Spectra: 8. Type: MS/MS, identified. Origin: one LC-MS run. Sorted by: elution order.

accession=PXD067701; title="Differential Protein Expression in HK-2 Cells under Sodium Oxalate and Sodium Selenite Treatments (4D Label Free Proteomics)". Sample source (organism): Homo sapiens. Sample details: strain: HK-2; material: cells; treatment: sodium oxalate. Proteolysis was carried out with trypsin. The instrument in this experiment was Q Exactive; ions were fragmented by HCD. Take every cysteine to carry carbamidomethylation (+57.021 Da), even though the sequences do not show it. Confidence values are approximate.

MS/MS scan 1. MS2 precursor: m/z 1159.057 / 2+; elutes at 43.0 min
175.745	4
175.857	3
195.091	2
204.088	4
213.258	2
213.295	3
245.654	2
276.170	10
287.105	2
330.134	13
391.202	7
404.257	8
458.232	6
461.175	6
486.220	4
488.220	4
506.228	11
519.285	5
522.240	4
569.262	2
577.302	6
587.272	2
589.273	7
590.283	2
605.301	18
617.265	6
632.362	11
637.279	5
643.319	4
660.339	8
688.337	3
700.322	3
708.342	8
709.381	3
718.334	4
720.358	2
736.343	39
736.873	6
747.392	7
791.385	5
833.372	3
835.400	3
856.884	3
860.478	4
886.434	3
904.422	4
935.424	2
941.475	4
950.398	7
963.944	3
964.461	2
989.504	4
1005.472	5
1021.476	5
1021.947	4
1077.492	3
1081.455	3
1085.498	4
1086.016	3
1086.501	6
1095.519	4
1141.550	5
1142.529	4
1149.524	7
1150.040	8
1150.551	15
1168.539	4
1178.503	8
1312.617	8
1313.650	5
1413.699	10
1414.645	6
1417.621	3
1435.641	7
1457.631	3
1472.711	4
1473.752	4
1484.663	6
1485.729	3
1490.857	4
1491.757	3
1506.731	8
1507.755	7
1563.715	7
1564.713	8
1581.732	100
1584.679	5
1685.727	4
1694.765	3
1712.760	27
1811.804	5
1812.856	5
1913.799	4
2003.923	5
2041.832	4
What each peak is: 276.17 -> b2+, 330.13 -> DDV internal, 391.20 -> b3+, 404.26 -> y3+, 461.18 -> DDVM internal, 488.22 -> b4-H2O+, 506.23 -> b4+, 519.29 -> y4+, 577.30 -> a5+, 587.27 -> b5-H2O+, 605.30 -> b5+, 632.36 -> y5+, 708.34 -> a6+, 718.33 -> b6-H2O+, 736.34 -> b6+, 747.39 -> y6+, 791.39 -> y13++, 833.37 -> b7+, 856.88 -> y14++, 860.48 -> y7+, 904.42 -> b8+, 963.94 -> y16++, 989.50 -> y8+, 1005.47 -> b9+, 1021.48 -> b17++, 1077.49 -> b18-NH3++, 1085.50 -> y18++, 1149.52 -> y9+, 1150.04 -> prec-H2O++, 1150.55 -> prec-H2O++ M+1, 1168.54 -> b10+, 1312.62 -> y10+, 1457.63 -> b12+, 1563.72 -> y13-H2O+, 1564.71 -> y13-NH3+, 1581.73 -> y13+, 1685.73 -> b14+, 1694.77 -> y14-H2O+, 1712.76 -> y14+, 1913.80 -> b16+
Match: FKDDVMPATYCEIDLDKEK
Estimated confidence: 99%
Elemental formula: C101H157N23O35S2
Bonds covered: 17 of 18
Measured neutral mass: 2316.099 Da

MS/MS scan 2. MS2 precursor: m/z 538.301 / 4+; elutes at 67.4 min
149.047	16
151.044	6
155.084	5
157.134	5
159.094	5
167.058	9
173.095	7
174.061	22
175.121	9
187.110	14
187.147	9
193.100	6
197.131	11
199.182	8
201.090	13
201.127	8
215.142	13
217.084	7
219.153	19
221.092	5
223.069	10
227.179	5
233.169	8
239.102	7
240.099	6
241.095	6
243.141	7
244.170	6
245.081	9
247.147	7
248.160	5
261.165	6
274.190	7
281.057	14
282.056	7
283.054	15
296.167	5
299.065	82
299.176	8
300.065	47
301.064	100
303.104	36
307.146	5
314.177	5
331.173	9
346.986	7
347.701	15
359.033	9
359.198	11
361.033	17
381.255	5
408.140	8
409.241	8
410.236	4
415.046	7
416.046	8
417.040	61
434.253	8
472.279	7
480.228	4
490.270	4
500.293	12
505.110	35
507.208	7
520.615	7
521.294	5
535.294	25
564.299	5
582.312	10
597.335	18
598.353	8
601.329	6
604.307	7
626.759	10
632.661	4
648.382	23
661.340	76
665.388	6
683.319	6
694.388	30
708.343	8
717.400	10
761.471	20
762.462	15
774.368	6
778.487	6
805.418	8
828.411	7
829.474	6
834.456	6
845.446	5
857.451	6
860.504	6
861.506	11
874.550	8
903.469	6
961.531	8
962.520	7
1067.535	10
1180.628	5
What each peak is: 175.12 -> y1+, 217.08 -> a2+, 245.08 -> b2+, 274.19 -> y2+, 299.18 -> y5++, 347.70 -> y6++, 500.29 -> y4+, 582.31 -> b12-NH3++, 597.34 -> y5+, 694.39 -> y6+, 717.40 -> prec+++, 857.45 -> y7+, 1067.54 -> b11+, 1180.63 -> b12+
Match: EDSAPSKPVVGIIYPPPEVR
Estimated confidence: 90%
Elemental formula: C98H156N24O30
Bonds covered: 9 of 19
Measured neutral mass: 2149.175 Da

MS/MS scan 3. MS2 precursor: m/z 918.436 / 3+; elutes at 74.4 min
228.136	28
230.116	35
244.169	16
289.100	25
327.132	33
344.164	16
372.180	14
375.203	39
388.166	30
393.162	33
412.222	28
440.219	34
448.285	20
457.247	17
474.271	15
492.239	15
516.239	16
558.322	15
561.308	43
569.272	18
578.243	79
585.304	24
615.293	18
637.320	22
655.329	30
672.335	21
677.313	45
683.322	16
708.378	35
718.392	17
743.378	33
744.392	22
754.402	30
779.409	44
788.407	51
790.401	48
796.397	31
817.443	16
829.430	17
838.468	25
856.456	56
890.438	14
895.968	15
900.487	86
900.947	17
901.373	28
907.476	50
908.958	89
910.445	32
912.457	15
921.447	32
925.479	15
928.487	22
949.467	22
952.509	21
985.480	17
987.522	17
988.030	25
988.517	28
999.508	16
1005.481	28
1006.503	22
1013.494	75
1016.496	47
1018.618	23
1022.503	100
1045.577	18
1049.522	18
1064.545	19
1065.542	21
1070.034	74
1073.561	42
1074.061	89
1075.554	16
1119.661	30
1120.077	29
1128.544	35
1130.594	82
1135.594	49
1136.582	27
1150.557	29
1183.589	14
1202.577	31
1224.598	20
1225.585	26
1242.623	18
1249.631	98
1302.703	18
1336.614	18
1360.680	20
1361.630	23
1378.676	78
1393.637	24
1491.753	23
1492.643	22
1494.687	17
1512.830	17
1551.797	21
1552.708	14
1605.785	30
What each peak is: 344.16 -> y3-NH3+, 578.24 -> y5+, 585.30 -> b5+, 672.34 -> b6+, 677.31 -> y6+, 743.38 -> b7+, 790.40 -> y7+, 856.46 -> b8+, 921.45 -> y8+, 1016.50 -> b9+, 1150.56 -> y10+, 1202.58 -> b10+, 1336.61 -> y12+, 1393.64 -> y13+, 1494.69 -> y14+
Match: REEAVSALCWGTGGETQMLVGCADR
Estimated confidence: 99%
Elemental formula: C112H181N35O40S3
Bonds covered: 14 of 24
Measured neutral mass: 2752.286 Da
Looks chimeric with: QTNLENLDQAFSVAER (2+, m/z 917.96): 230.12 -> b2+, 375.20 -> y3+, 457.25 -> b4+, 474.27 -> y4+, 561.31 -> y5+, 708.38 -> y6+, 779.41 -> y7+, 907.48 -> y8+, 1022.50 -> y9+, 1135.59 -> y10+, 1249.63 -> y11+, 1378.68 -> y12+, 1491.75 -> y13+

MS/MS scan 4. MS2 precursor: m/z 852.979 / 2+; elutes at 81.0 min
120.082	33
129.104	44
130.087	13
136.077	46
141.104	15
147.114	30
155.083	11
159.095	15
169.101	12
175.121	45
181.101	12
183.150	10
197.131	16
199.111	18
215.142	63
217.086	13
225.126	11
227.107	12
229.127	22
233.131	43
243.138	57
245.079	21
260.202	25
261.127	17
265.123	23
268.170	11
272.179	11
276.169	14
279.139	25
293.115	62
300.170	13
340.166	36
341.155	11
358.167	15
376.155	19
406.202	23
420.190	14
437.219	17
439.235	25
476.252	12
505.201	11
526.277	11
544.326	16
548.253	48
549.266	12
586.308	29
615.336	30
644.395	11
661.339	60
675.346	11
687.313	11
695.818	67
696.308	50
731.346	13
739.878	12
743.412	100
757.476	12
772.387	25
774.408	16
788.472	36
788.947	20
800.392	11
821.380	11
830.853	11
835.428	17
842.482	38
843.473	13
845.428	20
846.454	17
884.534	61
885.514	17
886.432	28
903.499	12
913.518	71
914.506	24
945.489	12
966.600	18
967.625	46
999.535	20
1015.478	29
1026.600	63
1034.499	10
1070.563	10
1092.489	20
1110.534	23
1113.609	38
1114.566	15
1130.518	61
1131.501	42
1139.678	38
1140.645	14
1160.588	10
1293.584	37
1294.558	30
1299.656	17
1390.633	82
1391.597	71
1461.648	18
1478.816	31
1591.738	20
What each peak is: 175.12 -> y1+, 199.11 -> a2+, 227.11 -> b2+, 268.17 -> AVP internal, 340.17 -> PGGQ internal, 420.19 -> b5-H2O+, 437.22 -> PPGGQ internal, 476.25 -> y4+, 548.25 -> b6-H2O+, 661.34 -> b7-H2O+, 743.41 -> y7+, 842.48 -> y8+, 846.45 -> b9-NH3+, 913.52 -> y9+, 1026.60 -> y10+, 1113.61 -> b12-NH3+, 1139.68 -> y11+
Match: EPPGGQLLAVPAVSVDR
Estimated confidence: 99%
Elemental formula: C75H125N21O24
Bonds covered: 8 of 16
Measured neutral mass: 1703.943 Da
Looks chimeric with: ELAPYDENWFYTR (2+, m/z 852.40): 243.14 -> b2+, 276.17 -> y2+, 439.24 -> y3+, 586.31 -> y4+, 772.39 -> y5+, 886.43 -> y6+, 1015.48 -> y7+

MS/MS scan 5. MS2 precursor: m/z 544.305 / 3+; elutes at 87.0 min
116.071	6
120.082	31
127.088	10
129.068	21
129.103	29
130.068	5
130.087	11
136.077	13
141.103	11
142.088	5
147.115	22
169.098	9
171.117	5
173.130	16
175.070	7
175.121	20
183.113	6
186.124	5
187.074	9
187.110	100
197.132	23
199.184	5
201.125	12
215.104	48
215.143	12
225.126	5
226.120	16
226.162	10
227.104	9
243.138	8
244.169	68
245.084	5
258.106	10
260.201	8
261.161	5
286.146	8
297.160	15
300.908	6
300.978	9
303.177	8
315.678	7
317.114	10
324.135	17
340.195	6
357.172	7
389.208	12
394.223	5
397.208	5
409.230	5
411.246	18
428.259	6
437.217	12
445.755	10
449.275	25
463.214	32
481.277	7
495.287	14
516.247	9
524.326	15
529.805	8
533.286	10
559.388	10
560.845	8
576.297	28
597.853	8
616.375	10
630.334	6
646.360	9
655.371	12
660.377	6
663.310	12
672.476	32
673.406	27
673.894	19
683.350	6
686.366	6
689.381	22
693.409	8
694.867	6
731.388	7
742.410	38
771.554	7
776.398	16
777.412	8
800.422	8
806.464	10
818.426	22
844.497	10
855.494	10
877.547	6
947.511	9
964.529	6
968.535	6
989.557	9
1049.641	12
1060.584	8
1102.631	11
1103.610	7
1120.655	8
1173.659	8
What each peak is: 175.12 -> y1+, 187.07 -> b2+, 324.14 -> b3+, 394.22 -> y3-NH3+, 411.25 -> y3+, 437.22 -> b4+, 516.25 -> b5-H2O+, 524.33 -> y4+, 655.37 -> y5+, 663.31 -> b6+, 742.41 -> y6+, 776.40 -> b7+, 855.49 -> y7+
Match: EGHLPEILSMIHVR
Estimated confidence: 90%
Elemental formula: C72H119N21O20S
Bonds covered: 10 of 13
Measured neutral mass: 1629.893 Da

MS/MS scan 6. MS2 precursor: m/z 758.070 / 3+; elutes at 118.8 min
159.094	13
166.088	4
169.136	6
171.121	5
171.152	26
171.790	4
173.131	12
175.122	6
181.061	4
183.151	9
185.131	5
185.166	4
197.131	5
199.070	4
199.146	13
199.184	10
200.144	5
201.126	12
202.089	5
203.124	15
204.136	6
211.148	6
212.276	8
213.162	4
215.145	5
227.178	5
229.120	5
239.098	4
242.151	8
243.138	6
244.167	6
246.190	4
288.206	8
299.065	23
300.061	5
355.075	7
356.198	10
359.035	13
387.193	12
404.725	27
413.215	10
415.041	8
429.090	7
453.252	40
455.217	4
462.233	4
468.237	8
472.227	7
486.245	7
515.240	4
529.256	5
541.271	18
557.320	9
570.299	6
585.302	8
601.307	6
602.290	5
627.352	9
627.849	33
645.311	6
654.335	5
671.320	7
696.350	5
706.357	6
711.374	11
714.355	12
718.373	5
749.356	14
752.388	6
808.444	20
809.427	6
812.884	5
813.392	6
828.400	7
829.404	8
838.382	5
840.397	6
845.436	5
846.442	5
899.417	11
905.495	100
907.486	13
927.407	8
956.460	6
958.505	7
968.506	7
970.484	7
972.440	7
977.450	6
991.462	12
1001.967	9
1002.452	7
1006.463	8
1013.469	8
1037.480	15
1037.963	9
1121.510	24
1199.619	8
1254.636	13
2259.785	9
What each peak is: 159.09 -> Imm-W, 215.15 -> a2+, 243.14 -> b2+, 356.20 -> y6++, 404.73 -> y7++, 453.25 -> y8++, 468.24 -> b4-H2O+, 472.23 -> WGVE internal, 486.25 -> b4+, 541.27 -> PSDLQ internal, 585.30 -> b5+, 696.35 -> b6-H2O+, 714.36 -> b6+, 752.39 -> prec-NH3+++, 808.44 -> y7+, 905.50 -> y8+, 1013.47 -> b9+
Match: EIWGVEPSDLQIPPPNIPRD
Estimated confidence: 90%
Elemental formula: C103H158N26O32
Bonds covered: 8 of 19
Measured neutral mass: 2271.188 Da

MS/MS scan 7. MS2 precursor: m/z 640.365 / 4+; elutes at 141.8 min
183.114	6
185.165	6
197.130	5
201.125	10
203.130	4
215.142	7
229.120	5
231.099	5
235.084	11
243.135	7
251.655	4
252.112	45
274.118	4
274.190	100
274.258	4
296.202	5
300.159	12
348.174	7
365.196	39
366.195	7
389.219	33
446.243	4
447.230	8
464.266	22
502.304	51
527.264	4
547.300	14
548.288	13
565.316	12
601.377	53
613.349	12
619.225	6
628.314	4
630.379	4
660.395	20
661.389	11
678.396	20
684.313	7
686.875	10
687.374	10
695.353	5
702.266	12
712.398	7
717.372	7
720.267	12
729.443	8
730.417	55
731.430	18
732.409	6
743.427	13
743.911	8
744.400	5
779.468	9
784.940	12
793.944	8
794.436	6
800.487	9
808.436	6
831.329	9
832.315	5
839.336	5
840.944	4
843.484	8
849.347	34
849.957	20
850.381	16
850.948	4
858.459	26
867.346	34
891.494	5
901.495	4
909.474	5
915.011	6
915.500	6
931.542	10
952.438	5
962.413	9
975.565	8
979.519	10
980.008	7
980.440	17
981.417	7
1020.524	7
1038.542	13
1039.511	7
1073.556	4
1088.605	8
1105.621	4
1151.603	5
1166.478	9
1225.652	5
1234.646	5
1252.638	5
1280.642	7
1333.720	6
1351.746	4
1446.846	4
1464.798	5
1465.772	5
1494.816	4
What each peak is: 183.11 -> VT-H2O internal, 197.13 -> TL-H2O internal, 201.13 -> VT internal, 215.14 -> TL internal, 229.12 -> EV internal, 231.10 -> TE internal, 235.08 -> b2-NH3+, 243.14 -> y4-NH3++, 251.66 -> y4++, 252.11 -> b2+, 274.19 -> y2+, 348.17 -> b3-NH3+, 365.20 -> b3+, 389.22 -> y3+, 447.23 -> b4-NH3+, 464.27 -> b4+, 502.30 -> y4+, 547.30 -> b5-H2O+, 548.29 -> b5-NH3+, 565.32 -> b5+, 601.38 -> y5+, 613.35 -> b11++, 660.40 -> b6-H2O+, 678.40 -> b6+, 686.88 -> b12++, 687.37 -> b12++ M+1, 695.35 -> PEAIHF internal, 712.40 -> y6-H2O+, 730.42 -> y6+, 743.43 -> b13++, 784.94 -> b14-H2O++, 793.94 -> b14++, 843.48 -> y7+, 849.96 -> b15-NH3++, 858.46 -> b15++, 915.01 -> b16++, 979.52 -> b17++, 1088.61 -> b10+, 1333.72 -> y11+
Match: NHLVTLPEAIHFLTEIEVLDVR
Estimated confidence: 99%
Elemental formula: C117H188N30O34
Bonds covered: 16 of 21
Measured neutral mass: 2557.431 Da

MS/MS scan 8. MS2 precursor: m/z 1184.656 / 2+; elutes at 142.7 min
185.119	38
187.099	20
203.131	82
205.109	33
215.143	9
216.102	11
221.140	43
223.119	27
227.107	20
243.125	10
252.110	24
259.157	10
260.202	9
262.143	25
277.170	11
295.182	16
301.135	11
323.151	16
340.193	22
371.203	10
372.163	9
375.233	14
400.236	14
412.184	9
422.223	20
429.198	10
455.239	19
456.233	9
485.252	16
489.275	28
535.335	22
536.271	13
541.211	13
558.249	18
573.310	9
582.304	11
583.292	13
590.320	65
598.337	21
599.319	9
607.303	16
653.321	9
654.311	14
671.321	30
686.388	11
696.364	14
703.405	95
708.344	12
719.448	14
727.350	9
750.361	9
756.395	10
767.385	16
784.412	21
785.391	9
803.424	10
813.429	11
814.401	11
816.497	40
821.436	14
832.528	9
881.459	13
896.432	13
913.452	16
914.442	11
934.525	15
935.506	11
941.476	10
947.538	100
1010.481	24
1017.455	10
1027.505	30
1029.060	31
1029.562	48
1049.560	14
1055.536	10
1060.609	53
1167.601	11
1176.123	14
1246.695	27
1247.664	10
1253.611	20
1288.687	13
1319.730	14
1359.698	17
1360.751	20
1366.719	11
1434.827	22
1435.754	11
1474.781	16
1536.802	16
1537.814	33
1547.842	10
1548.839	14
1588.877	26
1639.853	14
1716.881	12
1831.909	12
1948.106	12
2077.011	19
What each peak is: 252.11 -> b2+, 260.20 -> y2+, 323.15 -> b3+, 422.22 -> b4+, 607.30 -> b6+, 653.32 -> b12-NH3++, 708.34 -> b7+, 719.45 -> y6+, 803.42 -> b8-H2O+, 821.44 -> b8+, 832.53 -> y7+, 934.53 -> b9+, 947.54 -> y8+, 1176.12 -> prec-NH3++, 1319.73 -> y11+, 1547.84 -> y13+, 1548.84 -> y13+ M+1
Match: HNAVNATLIDSWVDIAIFQLK
Estimated confidence: 99%
Elemental formula: C109H170N28O31
Bonds covered: 12 of 20
Measured neutral mass: 2367.297 Da